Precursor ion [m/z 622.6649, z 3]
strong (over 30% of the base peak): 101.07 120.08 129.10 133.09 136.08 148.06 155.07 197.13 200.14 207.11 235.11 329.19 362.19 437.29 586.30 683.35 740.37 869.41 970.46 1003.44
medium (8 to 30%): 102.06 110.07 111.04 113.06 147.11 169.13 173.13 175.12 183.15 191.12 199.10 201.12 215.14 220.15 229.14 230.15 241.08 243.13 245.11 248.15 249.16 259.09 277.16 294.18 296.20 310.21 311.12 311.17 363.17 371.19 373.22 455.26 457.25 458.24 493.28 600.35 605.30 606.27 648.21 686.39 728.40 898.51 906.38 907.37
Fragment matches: y1 +R 175.12, y3 +GP 329.19, y4 +E 458.24, y6 +GA 586.30, y7 +P 683.35, y8 +G 740.37, y9 +E 869.41, y10 +T 970.46, b2 +TK 230.15, b6 686.39, internal PVL 310.21, internal PVLM(ox) 457.25, imm. E 102.06
Candidates, best first:
1. TKPVLM(ox)PLTEGPGAEGPR - very high, 99%
PTMs: oxidation on M6
Elemental formula: C81H136N22O26S
Precursor mass error: +0.6 ppm
Matched intensity: 27%
Cleavages seen: 10 of 17
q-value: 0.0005
From protein: Transcription intermediary factor 1-beta (Trim28, Q62318)
Organism: Mus musculus
Neutral mass: 1864.973 Da
Termini: one end was not made by the enzyme

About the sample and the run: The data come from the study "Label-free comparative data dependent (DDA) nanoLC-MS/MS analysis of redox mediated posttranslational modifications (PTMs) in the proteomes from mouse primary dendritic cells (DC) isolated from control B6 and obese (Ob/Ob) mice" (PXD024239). The sample material stems from Mus musculus. Protein digestion was performed with trypsin. Acquisition was done on Q Exactive HF.